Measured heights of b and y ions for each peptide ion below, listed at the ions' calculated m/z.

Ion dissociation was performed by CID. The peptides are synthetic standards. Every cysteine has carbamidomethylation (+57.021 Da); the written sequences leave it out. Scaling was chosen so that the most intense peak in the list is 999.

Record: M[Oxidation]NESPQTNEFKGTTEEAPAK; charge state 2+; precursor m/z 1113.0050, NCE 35
MZ 386.240 INT 500 <y4>;
MZ 391.128 INT 60 <b3>;
MZ 478.160 INT 60 <b4>;
MZ 515.282 INT 190 <y5>;
MZ 516.272 INT 30 <y10^2>;
MZ 644.325 INT 90 <y6>;
MZ 654.328 INT 30 <y12^2>;
MZ 711.349 INT 70 <y13^2>;
MZ 745.373 INT 150 <y7>;
MZ 804.319 INT 110 <b7>;
MZ 825.902 INT 40 <y15^2>;
MZ 846.420 INT 230 <y8>;
MZ 855.867 INT 170 <b15^2>;
MZ 874.429 INT 709 <y16^2>;
MZ 903.442 INT 999 <y9>;
MZ 918.362 INT 749 <b8>;
MZ 920.389 INT 190 <b16^2>;
MZ 982.466 INT 90 <y18^2>;
MZ 1004.434 INT 90 <b18^2>;
MZ 1031.537 INT 220 <y10>;
MZ 1039.952 INT 60 <b19^2>;
MZ 1047.405 INT 180 <b9>;
MZ 1178.605 INT 629 <y11>;
MZ 1194.473 INT 180 <b10>;
MZ 1307.648 INT 250 <y12>;
MZ 1322.568 INT 180 <b11>;
MZ 1421.691 INT 430 <y13>;
MZ 1480.637 INT 110 <b13>;
MZ 1522.738 INT 669 <y14>;
MZ 1650.797 INT 50 <y15>;
MZ 1710.728 INT 200 <b15>;
MZ 1747.850 INT 340 <y16>;
MZ 1834.882 INT 180 <y17>;
MZ 1839.770 INT 360 <b16>;
MZ 1910.807 INT 749 <b17>

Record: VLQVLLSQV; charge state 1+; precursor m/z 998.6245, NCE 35
MZ 341.218 INT 40 <b3>;
MZ 440.287 INT 50 <b4>;
MZ 553.371 INT 270 <b5>;
MZ 559.345 INT 70 <y5>;
MZ 658.413 INT 30 <y6>;
MZ 666.455 INT 799 <b6>;
MZ 753.487 INT 460 <b7>;
MZ 786.472 INT 40 <y7>;
MZ 881.545 INT 999 <b8>;
MZ 899.556 INT 60 <y8>

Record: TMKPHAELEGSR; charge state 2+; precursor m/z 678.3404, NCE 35
MZ 233.095 INT 10 <b2>;
MZ 319.172 INT 40 <y3>;
MZ 361.190 INT 10 <b3>;
MZ 448.215 INT 20 <y4>;
MZ 449.723 INT 30 <y8^2>;
MZ 454.737 INT 20 <b8^2>;
MZ 458.243 INT 10 <b4>;
MZ 498.249 INT 80 <y9^2>;
MZ 561.299 INT 50 <y5>;
MZ 562.296 INT 330 <y10^2>;
MZ 595.302 INT 40 <b5>;
MZ 627.817 INT 30 <y11^2>;
MZ 666.339 INT 40 <b6>;
MZ 690.342 INT 50 <y6>;
MZ 761.379 INT 90 <y7>;
MZ 795.382 INT 30 <b7>;
MZ 898.438 INT 80 <y8>;
MZ 908.466 INT 10 <b8>;
MZ 995.490 INT 999 <y9>;
MZ 1037.508 INT 40 <b9>;
MZ 1123.585 INT 40 <y10>